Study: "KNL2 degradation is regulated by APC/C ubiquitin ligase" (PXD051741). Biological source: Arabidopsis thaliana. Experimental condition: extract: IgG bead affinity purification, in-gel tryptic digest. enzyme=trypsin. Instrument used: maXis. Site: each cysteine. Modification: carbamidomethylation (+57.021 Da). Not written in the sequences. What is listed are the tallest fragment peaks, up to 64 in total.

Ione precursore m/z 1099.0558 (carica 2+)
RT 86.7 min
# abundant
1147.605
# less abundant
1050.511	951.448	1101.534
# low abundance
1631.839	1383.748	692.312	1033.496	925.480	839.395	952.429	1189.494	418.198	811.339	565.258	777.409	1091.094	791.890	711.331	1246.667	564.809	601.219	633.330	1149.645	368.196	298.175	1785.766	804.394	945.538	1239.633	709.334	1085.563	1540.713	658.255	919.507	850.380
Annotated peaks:
  1147.605 y10
  1246.667 y11
  418.198 b3
  565.258 b4
  951.448 b8
  1050.511 b9
  804.394 b7-H2O
Candidate sequences:
1. [+42.0106]-DFLFGSLEVPLVNM[+15.9949]ETSLK - 0.35